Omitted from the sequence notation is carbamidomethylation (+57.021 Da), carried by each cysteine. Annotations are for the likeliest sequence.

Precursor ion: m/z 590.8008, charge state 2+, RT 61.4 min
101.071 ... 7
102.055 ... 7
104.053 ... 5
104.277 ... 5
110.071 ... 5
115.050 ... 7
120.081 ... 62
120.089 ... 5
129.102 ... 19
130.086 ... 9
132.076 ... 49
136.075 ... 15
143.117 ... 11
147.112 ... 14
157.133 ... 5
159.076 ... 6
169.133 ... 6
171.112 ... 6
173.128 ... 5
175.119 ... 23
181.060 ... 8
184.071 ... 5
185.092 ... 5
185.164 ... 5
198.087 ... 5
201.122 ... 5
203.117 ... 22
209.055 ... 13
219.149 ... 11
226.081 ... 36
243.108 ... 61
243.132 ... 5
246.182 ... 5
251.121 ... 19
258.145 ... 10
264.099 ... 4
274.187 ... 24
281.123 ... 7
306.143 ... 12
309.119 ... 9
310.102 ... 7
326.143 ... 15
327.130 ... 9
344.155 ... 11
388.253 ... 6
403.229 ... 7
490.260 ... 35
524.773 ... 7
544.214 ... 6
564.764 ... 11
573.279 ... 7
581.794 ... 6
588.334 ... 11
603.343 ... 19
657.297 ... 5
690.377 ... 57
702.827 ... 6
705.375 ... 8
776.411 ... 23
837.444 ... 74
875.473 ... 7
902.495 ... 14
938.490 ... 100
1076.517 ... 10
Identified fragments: 175.119 y1 +R, 274.187 y2 +V, 403.229 y3 +E, 490.260 y4 +S, 603.343 y5 +L, 690.377 y6 +S, 837.444 y7 +F, 938.490 y8 +T, 243.108 b2 +NQ, 344.155 b3 +T, 524.773 y9-H2O++, 226.081 b2-NH3, 326.143 b3-H2O, 327.130 b3-NH3, 581.794 p-H2O++, 173.128 int(SL-CO), 201.122 int(SL), 101.071 immonium Q, 102.055 immonium E, 120.081 immonium F
Proposed peptide: NQTFSLSEVR (99%)
Formula: C50H81N15O18 | Theoretical neutral mass: 1179.5884 Da | Mass error: -1.1 ppm | Bond coverage: 8 of 9 | Protein match: Auxin transport protein BIG (AXG93_4324s1370, A0A176VZX8) | Position in protein: 441-450 | Protein's organism: Marchantia polymorpha | Order not shown by the fragments: N1-Q2

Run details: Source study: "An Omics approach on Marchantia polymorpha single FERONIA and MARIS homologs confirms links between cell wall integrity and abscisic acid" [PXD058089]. The sample originates from Marchantia polymorpha. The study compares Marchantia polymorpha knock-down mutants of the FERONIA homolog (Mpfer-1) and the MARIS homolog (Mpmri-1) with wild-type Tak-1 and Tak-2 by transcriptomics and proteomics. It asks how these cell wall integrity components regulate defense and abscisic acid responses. Experimental condition: run type: fraction series; material: thallus with rhizoids; pooled conditions: Tak-1, Tak-2, Mpfer-1, Mpmri-1; extract: strong cation exchange fractionation; fraction: SCX fraction 6. Digest: trypsin. Note that the data were acquired on Q Exactive Plus with HCD fragmentation.